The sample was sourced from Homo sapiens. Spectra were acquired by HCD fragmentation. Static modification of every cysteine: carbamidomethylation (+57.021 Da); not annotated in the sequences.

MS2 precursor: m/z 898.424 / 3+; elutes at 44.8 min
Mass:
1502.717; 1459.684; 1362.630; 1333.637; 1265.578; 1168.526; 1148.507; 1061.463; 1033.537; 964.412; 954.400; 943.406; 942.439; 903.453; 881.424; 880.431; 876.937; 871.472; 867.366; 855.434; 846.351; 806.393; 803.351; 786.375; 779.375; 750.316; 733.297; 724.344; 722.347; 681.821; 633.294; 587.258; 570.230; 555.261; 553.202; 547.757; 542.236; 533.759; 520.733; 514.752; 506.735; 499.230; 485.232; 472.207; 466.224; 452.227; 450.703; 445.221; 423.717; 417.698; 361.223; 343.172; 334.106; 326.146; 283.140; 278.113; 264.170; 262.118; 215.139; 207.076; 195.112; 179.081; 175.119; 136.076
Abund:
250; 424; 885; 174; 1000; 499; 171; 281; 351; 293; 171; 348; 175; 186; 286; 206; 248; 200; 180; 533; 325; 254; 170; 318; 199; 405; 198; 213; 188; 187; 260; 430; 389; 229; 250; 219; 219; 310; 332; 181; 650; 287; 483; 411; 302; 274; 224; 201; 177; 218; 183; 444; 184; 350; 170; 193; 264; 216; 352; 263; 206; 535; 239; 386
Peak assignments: 215.139 y2+, 722.347 y7+, 779.375 y8+, 942.439 y9+, 1168.526 y11+, 1265.578 y12+, 633.294 y12++, 1362.630 y13+, 681.821 y13++, 1459.684 y14+, 207.076 b1+, 846.351 b7+, 943.406 b8+, 472.207 b8++, 520.733 b9++, 179.081 a1+, 283.140 internal GPQ, 136.076 imm Y
Peptide matches:
#1 [Carbamyl]-YGPQYGHPPPPPPPPEYGPHADSPV (0.90)
Modifications: carbamylation on the N-terminus | Formula: C126H169N31O36 | Explained intensity: 36% | Source protein: Heterogeneous nuclear ribonucleoprotein L (HNRNPL, P14866) | Location: 359-383 | Taxon: Homo sapiens | Observed mass: 2692.250 Da | Order not fixed by the main ion series: G2-H7, P15-E16, P19-S23, P24-V25